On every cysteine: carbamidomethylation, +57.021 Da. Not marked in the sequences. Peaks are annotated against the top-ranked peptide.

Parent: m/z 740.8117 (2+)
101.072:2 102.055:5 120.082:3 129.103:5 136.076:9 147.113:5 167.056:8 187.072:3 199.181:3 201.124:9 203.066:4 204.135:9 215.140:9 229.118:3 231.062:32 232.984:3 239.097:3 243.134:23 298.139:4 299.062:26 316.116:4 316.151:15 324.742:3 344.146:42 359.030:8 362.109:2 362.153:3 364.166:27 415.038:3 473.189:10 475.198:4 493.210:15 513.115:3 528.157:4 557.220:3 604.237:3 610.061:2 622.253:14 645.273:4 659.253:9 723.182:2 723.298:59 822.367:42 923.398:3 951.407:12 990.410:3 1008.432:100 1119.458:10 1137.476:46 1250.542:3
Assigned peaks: y1+ = 147.113; y2+ = 204.135; y3+ = 364.166; y4+ = 493.210; y5+ = 622.253; y6+ = 723.298; y6++ = 362.153; y7+ = 822.367; y8+ = 951.407; y9+ = 1008.432; y10+ = 1137.476; b2+ = 231.062; b3+ = 344.146; b4+ = 473.189; b6+ = 659.253; y1-H2O+ = 129.103; y4-H2O+ = 475.198; y5-H2O+ = 604.237; y10-H2O+ = 1119.458; a2+ = 203.066; a3+ = 316.151; int(EG) = 187.072; int(VT) = 201.124; int(LE-CO) = 215.140; int(DL) = 229.118; int(LE) = 243.134; int(EGE) = 316.116; E immonium = 102.055
Likeliest peptide: DDLEGEVTEECGK
Posterior probability: 99%
Molecular formula: C58H93N15O28S
Precursor error: +3.6 ppm
Cleavages seen: 11 of 12
Organism: Homo sapiens
Measured neutral mass: 1479.609 Da
Residues the ladder does not order: none

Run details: Organism of origin: Homo sapiens. Sample details: material: cell line. Fragmentation | HCD.